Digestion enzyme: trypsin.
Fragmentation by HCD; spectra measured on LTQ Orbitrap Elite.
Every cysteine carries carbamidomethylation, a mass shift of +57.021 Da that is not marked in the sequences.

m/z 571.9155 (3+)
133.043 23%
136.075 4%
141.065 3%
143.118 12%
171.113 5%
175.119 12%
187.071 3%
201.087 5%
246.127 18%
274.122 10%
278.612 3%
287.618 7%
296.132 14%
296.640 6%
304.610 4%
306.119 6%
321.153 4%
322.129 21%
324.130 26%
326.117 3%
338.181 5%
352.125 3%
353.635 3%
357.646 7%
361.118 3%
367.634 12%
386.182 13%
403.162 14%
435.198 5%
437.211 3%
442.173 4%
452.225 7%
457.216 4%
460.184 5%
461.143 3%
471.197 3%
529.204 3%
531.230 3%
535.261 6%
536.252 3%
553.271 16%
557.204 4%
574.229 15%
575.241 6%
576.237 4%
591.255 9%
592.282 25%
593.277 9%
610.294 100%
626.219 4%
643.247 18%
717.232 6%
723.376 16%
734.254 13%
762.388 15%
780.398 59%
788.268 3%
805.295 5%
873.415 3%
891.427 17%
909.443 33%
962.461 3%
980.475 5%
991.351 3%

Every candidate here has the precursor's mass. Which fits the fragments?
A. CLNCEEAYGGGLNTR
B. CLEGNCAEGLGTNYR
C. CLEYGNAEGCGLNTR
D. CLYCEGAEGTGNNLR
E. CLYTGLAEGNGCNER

Pick B, CLEGNCAEGLGTNYR.

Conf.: 0.99
Peak identities: 610.294: y5, 780.398: y7, 909.443: y8, 592.282: y5-H2O, 133.043: a1, 246.127: a2, 891.427: y8-H2O, 723.376: y6, 553.271: y4, 574.229: b5, 762.388: y7-H2O, 403.162: b3, 734.254: b6, 175.119: y1, 143.118: int. GL-CO, 274.122: b2, 452.225: y3, 535.261: y4-H2O, 717.232: b6-NH3, 201.087: int. AE, 338.181: y2, 980.475: y9, 171.113: int. GL, 460.184: b4, 435.198: y3-NH3, 805.295: b7, 321.153: y2-NH3, 442.173: b4-H2O, 557.204: b5-NH3, 136.075: imm(Y), 788.268: b7-NH3, 187.071: int. EG, 461.143: int. EGNC, 991.351: b9, 361.118: int. CAE, 962.461: y9-H2O